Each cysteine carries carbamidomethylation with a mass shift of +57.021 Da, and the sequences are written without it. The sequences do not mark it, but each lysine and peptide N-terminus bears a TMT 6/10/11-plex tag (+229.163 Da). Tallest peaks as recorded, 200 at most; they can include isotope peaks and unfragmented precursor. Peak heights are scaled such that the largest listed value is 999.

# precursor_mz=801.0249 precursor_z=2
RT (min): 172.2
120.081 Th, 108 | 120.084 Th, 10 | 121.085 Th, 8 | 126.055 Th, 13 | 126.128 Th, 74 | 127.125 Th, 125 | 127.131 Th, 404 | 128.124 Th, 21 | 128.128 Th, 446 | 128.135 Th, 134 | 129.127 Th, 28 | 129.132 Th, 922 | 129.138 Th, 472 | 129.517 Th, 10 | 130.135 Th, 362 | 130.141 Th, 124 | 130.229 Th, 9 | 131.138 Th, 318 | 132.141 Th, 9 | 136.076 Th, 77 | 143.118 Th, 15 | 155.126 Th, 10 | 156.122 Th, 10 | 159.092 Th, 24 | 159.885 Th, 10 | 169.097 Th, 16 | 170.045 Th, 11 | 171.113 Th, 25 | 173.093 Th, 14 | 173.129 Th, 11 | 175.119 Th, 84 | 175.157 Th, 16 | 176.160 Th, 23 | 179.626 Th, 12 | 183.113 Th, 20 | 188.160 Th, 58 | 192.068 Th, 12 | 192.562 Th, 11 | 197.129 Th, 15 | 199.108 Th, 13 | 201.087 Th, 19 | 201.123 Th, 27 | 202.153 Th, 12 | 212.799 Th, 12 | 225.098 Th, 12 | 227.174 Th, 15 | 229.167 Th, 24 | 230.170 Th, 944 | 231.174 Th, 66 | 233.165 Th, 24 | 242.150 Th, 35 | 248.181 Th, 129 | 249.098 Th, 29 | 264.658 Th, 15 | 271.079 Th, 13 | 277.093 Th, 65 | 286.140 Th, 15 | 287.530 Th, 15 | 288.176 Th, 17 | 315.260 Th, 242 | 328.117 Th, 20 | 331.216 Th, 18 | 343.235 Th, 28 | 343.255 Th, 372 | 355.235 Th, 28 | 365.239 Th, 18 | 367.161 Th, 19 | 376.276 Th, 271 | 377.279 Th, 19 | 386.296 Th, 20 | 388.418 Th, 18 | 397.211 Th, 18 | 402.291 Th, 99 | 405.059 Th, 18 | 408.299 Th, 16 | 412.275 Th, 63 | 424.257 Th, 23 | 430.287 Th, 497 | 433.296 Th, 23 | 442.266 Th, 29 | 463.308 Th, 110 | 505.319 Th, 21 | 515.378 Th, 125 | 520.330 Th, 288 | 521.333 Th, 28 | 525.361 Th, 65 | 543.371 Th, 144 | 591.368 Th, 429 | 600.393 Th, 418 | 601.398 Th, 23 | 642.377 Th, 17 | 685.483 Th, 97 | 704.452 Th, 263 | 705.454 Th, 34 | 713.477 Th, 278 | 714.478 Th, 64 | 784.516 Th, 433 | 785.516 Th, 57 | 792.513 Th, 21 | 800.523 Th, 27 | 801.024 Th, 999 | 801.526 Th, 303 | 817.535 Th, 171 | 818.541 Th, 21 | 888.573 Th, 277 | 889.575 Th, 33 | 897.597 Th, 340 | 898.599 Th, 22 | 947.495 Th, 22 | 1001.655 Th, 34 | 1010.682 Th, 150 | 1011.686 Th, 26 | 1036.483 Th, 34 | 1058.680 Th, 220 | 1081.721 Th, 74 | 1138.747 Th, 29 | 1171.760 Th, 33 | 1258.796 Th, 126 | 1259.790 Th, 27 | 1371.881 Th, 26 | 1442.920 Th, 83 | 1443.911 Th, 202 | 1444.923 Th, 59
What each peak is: 376.276 is y1+ +K, 463.308 is y2+ +S, 520.330 is y3+ +G, 591.368 is y4+ +A, 704.452 is y5+ +I, 817.535 is y6+ +L, 888.573 is y7+ +A, 1001.655 is y8+ +I, 1058.680 is y9+ +G, 1171.760 is y10+ +I, 1258.796 is y11+ +S, 343.255 is b1+ +L, 430.287 is b2+ +S, 543.371 is b3+ +I, 600.393 is b4+ +G, 713.477 is b5+ +I, 784.516 is b6+ +A, 897.597 is b7+ +L, 1010.682 is b8+ +I, 1081.721 is b9+ +A, 1138.747 is b10+ +G, 412.275 is b2-H2O+, 525.361 is b3-H2O+, 315.260 is a1+, 402.291 is a2+, 515.378 is a3+, 685.483 is a5+, 792.513 is parent-NH3++, 801.024 is parent++, 143.118 is internal IG-CO, 171.113 is internal IG, 173.129 is internal SI-CO, 183.113 is internal SI-H2O, 201.123 is internal SI, 227.174 is internal LI, 242.150 is internal GIA, 355.235 is internal IGIA, 230.170 is cleaved tag, 126.128 is tag reporter, 127.125 is tag reporter, 127.131 is tag reporter, 128.124 is tag reporter, 128.128 is tag reporter, 128.135 is tag reporter, 129.127 is tag reporter, 129.132 is tag reporter, 129.138 is tag reporter, 130.135 is tag reporter, 130.141 is tag reporter, 131.138 is tag reporter, 132.141 is tag reporter M+1, 231.174 is cleaved tag M+1, 377.279 is y1+ M+1, 521.333 is y3+ M+1, 601.398 is b4+ M+1, 705.454 is y5+ M+1, 714.478 is b5+ M+1, 785.516 is b6+ M+1, 801.526 is parent++ M+1, 818.541 is y6+ M+1, 889.575 is y7+ M+1, 898.599 is b7+ M+1, 1011.686 is b8+ M+1, 1259.790 is y11+ M+1
Top hit: LSIGIALIAGSK
Est. probability: 0.99
Molecular formula: C68[13C]8H135N15[15N]2O19 | Theoretical neutral mass: 1600.0329 Da | Precursor error: +1.5 ppm | Matched intensity: 87% | Bond coverage: 11 of 11 | Protein: Phospholipid-transporting ATPase ABCA3 (ABCA3, Q99758) | Protein's organism: Homo sapiens | Neutral mass: 1600.035 Da | Residues whose order the peaks leave open: none

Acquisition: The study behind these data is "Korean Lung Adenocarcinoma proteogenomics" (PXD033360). The origin of the sample is Homo sapiens. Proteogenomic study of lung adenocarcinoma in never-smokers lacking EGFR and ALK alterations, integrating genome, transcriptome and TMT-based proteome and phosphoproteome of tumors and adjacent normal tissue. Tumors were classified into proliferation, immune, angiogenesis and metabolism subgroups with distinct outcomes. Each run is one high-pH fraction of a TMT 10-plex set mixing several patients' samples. Sample details: material: lung tissue; clinical group: never-smoker lung adenocarcinoma without EGFR or ALK alteration; extract: tryptic peptides, high-pH reversed-phase fraction, global proteome; fraction: 15. The digestion used trypsin. Peptides were fragmented with HCD and the spectra were recorded on Q Exactive.